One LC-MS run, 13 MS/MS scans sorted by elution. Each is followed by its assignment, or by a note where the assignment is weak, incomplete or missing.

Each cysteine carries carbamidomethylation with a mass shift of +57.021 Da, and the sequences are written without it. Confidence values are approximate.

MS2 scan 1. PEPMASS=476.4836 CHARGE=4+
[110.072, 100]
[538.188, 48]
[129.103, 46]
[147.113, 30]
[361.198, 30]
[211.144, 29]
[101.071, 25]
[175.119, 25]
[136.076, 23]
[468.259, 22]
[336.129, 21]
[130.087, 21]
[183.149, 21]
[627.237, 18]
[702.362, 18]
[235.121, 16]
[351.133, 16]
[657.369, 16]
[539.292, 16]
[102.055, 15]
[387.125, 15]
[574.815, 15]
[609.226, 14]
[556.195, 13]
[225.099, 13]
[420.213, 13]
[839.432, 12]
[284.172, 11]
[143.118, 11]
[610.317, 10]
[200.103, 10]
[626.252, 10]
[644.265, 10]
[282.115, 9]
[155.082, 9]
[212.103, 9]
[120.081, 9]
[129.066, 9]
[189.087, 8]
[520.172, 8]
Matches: {"ESHSDAQPLVHYAPSHK": "99%"}
Modifications: none
Bonds covered: 9 of 16
Precursor neutral mass: 1901.905 Da
Peak assignments:
y1 147.113
y2 284.172
y4 468.259
y5 539.292
y6 702.362
y7 839.432
y7^2 420.213
y10^2 574.815
b5 556.195
b6 627.237
y1-18 129.103
y1-17 130.087
b3-18 336.129
b5-18 538.188
b6-18 609.226
a1 102.055
a2 189.087
int PL-28 183.149
int AQ 200.103
int PL 211.144
int SH 225.099
immonium Q 101.071
immonium H 110.072
immonium Y 136.076

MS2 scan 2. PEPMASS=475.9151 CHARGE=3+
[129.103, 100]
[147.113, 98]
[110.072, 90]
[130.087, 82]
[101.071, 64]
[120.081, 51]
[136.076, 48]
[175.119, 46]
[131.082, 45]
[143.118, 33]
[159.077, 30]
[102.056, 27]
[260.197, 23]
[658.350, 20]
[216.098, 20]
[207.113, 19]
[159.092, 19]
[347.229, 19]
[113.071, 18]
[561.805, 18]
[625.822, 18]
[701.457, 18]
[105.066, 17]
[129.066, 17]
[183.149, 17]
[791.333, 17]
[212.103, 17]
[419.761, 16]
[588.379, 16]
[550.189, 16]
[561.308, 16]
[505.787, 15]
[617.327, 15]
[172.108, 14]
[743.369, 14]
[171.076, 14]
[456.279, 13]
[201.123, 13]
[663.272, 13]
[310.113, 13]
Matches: {"ASQEGDHIQLSIK": "98%"}
Modifications: none
Bonds covered: 7 of 12
Precursor neutral mass: 1424.723 Da
Peak assignments:
y1 147.113
y2 260.197
y3 347.229
y6 701.457
y7^2 419.761
y9^2 505.787
b2 159.077
y1-18 129.103
y1-17 130.087
y10-18^2 561.308
y11-17^2 625.822
a2 131.082
int LS 201.123
int SQ 216.098
int GDH 310.113
immonium Q 101.071
immonium E 102.056
immonium H 110.072
y10-18^2 13C 561.805

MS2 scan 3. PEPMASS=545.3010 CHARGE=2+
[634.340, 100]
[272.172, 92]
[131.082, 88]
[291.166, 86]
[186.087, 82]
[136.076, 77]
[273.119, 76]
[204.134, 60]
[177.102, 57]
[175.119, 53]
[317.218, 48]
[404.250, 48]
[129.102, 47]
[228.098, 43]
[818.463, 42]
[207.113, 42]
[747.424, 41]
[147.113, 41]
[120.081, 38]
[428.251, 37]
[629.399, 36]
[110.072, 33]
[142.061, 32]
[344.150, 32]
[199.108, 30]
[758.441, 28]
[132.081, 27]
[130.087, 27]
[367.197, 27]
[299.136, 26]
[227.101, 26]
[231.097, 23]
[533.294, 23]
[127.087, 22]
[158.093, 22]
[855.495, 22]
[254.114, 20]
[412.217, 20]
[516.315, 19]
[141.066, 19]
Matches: {"YAPELAQGLK": "95%"}
Modifications: none
Bonds covered: 6 of 9
Precursor neutral mass: 1088.587 Da
Peak assignments:
y1 147.113
y3 317.218
y5 516.315
y6 629.399
y7 758.441
y8 855.495
y8^2 428.251
y1-18 129.102
y1-17 130.087
a2 207.113
immonium Y 136.076

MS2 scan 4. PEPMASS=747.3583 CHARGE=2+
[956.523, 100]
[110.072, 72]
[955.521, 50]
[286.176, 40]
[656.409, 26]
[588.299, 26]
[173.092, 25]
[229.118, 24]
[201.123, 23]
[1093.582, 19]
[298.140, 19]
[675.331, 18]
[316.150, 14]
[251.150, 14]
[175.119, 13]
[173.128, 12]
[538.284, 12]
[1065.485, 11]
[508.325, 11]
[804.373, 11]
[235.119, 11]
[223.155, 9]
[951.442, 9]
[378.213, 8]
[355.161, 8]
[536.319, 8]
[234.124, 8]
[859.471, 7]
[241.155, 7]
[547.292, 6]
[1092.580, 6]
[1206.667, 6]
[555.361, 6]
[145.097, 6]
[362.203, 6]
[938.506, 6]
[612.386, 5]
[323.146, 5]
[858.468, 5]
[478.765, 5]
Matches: {"VESINFESPEQSK": "99%"}
Modifications: none
Bonds covered: 8 of 12
Precursor neutral mass: 1492.702 Da
Peak assignments:
y3 362.203
y5 588.299
y6 675.331
y7 804.373
y8 951.442
y9 1065.485
b2 229.118
b3 316.150
b3-18 298.140
a2 201.123
int PEQ 355.161
Looks chimeric with: TAILHPSDTPLVAR [z=2] - b2 173.092, y1 175.119, b3 286.176, b5 536.319, y5 555.361, y6 656.409, y8 858.468, y9 955.521, y10 1092.580

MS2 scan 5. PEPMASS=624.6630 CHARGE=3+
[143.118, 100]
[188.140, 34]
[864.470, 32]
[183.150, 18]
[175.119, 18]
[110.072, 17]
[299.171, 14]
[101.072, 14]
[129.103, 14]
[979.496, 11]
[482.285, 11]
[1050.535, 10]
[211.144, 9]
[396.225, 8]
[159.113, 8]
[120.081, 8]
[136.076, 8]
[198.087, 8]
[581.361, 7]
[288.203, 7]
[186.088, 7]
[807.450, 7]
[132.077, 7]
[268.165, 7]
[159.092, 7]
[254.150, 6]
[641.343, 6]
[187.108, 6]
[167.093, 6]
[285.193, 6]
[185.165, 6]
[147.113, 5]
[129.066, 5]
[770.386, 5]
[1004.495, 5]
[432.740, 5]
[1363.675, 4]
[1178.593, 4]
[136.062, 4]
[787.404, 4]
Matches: not identified
Precursor neutral mass: 1870.967 Da

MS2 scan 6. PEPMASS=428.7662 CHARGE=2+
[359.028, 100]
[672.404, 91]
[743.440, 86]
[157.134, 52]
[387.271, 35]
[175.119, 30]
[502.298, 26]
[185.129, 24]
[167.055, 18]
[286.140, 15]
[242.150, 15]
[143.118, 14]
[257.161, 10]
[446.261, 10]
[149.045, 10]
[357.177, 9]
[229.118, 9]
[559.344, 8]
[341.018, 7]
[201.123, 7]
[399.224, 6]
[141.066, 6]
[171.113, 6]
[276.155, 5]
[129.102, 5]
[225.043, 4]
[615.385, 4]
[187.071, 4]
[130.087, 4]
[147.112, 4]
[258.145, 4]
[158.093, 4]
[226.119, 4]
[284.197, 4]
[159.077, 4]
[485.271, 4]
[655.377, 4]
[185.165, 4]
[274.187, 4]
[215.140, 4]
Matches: {"LAIGDIVR": "70%", "LAGIDIVR": "20%"}
Two adjacent residues could be the other way round.
Precursor neutral mass: 855.518 Da
Peak assignments, assuming the first:
y1 175.119
y2 274.187
y3 387.271
y4 502.298
y6 672.404
y7 743.440
b2 185.129
y1-17 158.093
y2-17 257.161
y4-17 485.271
y6-17 655.377
a2 157.134
int IG-28 143.118
int IG 171.113
int DI-28 201.123
int DI 229.118
int AIG 242.150
int IGD 286.140
int AIGD 357.177
int IGDI 399.224

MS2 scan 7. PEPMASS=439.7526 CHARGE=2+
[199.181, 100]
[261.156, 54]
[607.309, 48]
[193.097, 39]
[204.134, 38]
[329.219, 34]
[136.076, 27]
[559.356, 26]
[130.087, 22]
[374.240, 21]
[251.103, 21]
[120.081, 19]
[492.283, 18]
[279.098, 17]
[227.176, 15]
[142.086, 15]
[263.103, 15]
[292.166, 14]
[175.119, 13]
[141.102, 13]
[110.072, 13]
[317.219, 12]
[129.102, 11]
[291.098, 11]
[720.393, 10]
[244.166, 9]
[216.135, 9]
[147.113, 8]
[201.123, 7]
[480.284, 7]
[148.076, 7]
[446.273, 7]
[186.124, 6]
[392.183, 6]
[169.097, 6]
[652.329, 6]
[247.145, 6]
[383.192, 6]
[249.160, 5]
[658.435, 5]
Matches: {"GDIIYIGK": "25%", "VIEYLNK": "10%", "something else": "65%"}
Different peptides fit this precursor.
Precursor neutral mass: 877.491 Da
Peak assignments, assuming the first:
y1 147.113
y2 204.134
y3 317.219
y4 480.284
y1-18 129.102
y1-17 130.087
y2-18 186.124
immonium Y 136.076

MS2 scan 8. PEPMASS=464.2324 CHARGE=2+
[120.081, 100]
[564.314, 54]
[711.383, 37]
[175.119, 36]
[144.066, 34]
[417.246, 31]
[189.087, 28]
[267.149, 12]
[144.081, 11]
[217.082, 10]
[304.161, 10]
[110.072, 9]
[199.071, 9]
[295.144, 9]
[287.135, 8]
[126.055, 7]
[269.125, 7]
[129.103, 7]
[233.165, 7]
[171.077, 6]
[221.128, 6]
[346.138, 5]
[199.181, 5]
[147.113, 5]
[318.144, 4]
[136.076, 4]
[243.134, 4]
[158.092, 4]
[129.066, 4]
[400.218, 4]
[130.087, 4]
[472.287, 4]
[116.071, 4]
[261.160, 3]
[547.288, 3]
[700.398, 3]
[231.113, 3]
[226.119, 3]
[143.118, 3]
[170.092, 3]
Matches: {"DTFFIER": "95%"}
Modifications: none
Bonds covered: 5 of 6
Precursor neutral mass: 926.450 Da
Peak assignments:
y1 175.119
y2 304.161
y3 417.246
y4 564.314
y5 711.383
b2 217.082
y1-17 158.092
y2-17 287.135
y3-17 400.218
y4-17 547.288
b2-18 199.071
b3-18 346.138
a2 189.087
int FI-28 233.165
int IE 243.134
int FI 261.160
int FF-28 267.149
int FF 295.144
immonium F 120.081

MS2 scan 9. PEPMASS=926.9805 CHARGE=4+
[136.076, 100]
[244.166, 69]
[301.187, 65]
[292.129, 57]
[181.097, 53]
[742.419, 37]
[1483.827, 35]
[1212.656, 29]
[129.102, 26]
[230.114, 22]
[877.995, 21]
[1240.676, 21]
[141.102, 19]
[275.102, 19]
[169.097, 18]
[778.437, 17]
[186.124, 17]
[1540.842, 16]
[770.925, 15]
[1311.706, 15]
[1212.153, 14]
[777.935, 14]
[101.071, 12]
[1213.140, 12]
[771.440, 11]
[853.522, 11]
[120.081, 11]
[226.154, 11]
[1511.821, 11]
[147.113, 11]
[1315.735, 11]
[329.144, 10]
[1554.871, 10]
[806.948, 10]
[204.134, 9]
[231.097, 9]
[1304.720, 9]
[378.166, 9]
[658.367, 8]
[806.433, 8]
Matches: unidentified
Precursor neutral mass: 3703.893 Da

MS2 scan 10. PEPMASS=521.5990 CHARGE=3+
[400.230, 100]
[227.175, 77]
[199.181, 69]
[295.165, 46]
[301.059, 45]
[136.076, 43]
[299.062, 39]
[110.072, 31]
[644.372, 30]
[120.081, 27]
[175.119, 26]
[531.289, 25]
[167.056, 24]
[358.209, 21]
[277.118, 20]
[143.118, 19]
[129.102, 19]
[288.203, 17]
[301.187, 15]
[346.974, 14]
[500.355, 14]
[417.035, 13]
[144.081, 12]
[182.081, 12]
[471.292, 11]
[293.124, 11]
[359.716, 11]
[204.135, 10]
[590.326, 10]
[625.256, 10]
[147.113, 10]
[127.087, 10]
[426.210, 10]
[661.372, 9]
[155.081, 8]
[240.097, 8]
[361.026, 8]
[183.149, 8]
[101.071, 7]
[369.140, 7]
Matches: {"QQEAADYLLNEIR": "85%", "something else": "15%"}
Modifications: none
Bonds covered: 4 of 12
Precursor neutral mass: 1561.775 Da
Peak assignments:
y1 175.119
y2 288.203
y4 531.289
y5 644.372
b2-17 240.097
b3-17 369.140
b6-18 625.256
a1 101.071
immonium Y 136.076

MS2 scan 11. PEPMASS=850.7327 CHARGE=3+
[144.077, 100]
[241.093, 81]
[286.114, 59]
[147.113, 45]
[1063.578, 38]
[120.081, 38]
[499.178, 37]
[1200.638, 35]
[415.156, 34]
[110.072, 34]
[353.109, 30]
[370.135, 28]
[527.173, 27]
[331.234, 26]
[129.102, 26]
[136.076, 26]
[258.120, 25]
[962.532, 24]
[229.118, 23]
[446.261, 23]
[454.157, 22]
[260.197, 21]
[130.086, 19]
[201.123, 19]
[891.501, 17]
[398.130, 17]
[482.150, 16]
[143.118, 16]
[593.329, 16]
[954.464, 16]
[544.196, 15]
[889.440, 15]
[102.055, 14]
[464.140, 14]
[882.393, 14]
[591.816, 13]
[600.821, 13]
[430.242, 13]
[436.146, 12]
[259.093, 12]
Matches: no reliable match
Precursor neutral mass: 2549.176 Da

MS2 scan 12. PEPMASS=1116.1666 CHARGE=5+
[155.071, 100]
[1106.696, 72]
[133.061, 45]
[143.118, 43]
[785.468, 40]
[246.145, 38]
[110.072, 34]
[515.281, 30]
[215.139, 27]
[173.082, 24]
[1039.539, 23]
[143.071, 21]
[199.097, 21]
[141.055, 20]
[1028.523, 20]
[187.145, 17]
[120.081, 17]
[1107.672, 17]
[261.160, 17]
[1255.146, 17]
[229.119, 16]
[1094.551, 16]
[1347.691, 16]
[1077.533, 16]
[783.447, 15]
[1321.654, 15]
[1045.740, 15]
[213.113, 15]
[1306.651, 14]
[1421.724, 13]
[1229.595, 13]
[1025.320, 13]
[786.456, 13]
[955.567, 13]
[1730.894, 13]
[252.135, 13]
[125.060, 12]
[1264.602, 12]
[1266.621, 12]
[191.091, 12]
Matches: not identified
Precursor neutral mass: 5575.797 Da

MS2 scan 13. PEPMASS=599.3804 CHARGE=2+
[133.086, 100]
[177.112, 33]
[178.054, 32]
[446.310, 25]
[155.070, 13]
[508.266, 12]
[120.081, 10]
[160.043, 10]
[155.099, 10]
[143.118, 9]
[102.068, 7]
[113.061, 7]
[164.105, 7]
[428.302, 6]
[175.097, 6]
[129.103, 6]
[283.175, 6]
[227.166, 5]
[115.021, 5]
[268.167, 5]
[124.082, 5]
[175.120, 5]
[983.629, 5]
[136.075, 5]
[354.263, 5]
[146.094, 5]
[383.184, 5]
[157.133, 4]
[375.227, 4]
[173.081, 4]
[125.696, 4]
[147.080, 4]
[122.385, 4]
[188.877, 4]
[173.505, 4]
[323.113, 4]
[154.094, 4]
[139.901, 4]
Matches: unidentified
Precursor neutral mass: 1196.746 Da

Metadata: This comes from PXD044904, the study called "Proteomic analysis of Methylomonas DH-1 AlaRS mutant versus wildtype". The sample under study is from Methylomonas sp. Cell lysate proteins (100 µg) in TEAB reduced with DTT, alkylated with IAA, trypsin-digested, desalted on Oasis HLB; nanoLC on PepMap C18 50 cm, 130 min gradient; Q Exactive Plus positive mode, data-dependent top 12. Conditions of this sample: strain: DH-1; material: cells; medium: nitrate mineral salts medium with 20% methane. Proteins were digested with trypsin. MS instrument: Q Exactive Plus | fragmentation: HCD.